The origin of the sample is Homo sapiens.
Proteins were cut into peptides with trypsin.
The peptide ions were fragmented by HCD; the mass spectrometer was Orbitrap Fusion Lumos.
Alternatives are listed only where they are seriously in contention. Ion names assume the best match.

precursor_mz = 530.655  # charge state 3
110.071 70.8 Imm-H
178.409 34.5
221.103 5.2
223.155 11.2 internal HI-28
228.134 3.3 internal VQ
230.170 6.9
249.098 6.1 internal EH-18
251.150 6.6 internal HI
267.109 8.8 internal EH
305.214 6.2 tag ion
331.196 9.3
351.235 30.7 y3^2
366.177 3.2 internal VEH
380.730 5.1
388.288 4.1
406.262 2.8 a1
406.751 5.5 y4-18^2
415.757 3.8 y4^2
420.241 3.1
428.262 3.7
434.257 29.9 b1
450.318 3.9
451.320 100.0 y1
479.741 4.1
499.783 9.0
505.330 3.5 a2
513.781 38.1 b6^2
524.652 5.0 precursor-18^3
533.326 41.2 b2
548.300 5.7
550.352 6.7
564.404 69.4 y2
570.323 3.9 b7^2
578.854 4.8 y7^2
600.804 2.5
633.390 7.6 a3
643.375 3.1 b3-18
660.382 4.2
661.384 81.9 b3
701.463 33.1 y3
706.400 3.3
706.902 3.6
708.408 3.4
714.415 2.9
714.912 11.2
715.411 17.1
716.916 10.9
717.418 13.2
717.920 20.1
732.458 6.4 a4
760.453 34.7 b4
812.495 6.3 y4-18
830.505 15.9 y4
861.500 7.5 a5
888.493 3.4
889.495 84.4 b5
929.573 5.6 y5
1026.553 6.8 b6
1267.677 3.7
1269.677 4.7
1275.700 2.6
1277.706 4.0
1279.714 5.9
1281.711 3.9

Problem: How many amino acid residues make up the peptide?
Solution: It contains 8 residues.

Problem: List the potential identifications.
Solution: (+304.21)-EVQVEHIK(+304.21) (confidence 99%)

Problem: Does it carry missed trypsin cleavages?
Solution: Zero missed sites.

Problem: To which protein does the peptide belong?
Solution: Carboxymethylenebutenolidase homolog (CMBL, Q96DG6), residues 24 to 31.

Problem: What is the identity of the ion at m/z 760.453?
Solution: m/z 760.453: b4, the first 4 residues (EVQV), charge 1+.